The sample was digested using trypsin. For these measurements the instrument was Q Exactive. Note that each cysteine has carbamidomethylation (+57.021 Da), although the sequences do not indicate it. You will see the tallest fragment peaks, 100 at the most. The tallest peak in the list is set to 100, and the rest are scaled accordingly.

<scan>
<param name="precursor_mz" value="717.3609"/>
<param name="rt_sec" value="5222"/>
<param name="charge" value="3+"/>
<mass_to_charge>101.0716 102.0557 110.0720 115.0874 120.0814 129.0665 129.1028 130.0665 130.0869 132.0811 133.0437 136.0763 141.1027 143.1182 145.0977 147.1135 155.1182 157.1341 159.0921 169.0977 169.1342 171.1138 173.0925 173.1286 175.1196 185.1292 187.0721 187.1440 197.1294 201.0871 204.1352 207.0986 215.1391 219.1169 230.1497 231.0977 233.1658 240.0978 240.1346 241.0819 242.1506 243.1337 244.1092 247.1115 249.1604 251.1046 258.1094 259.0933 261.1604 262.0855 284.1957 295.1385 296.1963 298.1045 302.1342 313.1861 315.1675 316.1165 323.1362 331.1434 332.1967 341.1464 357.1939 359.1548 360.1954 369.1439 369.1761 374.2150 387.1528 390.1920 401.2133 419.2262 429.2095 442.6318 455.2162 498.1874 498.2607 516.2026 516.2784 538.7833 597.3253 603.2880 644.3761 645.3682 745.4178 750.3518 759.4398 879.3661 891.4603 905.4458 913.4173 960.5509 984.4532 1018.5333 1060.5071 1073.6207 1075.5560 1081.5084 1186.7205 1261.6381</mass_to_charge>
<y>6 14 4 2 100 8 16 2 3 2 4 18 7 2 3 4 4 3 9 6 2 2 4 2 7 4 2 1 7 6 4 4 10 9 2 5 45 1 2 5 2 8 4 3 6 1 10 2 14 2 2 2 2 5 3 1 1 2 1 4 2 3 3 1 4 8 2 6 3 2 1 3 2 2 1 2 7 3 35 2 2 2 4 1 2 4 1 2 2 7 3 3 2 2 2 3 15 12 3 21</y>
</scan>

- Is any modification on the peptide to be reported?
  No modification to report.

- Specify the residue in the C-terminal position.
  Lysine, K.

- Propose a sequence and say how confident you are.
  FLEEGAEIWGLCTKPSQGK
Probability: 99%

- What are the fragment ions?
  101.07 immonium Q, 102.06 immonium E, 120.08 immonium F, 129.07 int GA, 129.10 y1-H2O, 130.09 y1-NH3, 133.04 immonium C(cam), 143.12 int GL-CO, 147.11 y1, 159.09 immonium W, 171.11 int GL, 173.09 int AE-CO, 187.07 int EG, 201.09 int AE, 204.14 y2, 215.14 int LE-CO, 230.15 int TK, 231.10 int EE-CO, 233.17 a2, 240.10 int EGA-H2O, 241.08 int EE-H2O, 243.13 int LE, 244.11 int WG, 258.11 int EGA, 259.09 int EE, 261.16 b2, 262.09 int CT, 298.10 int EEG-H2O, 313.19 int KPS, 315.17 y3-NH3, 316.12 int EEG, 331.14 int GLC, 332.20 y3, 357.19 int IWG, 387.15 int EEGA, 401.21 y4-H2O, 419.23 y4, 498.26 y5-H2O, 516.28 y5, 644.38 y6, 745.42 y7, 905.45 y8, 1018.53 y9, 1075.56 y10, 1261.64 y11

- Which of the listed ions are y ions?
  y1, y2, y3, y4, y5, y6, y7, y8, y9, y10 and y11.

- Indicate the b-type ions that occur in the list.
  b2.

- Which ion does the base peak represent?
  For m/z 120.0814, the assignment is immonium F: the immonium ion of phenylalanine.

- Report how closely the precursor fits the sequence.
  The expected m/z is 717.3577, making the error +4.4 ppm.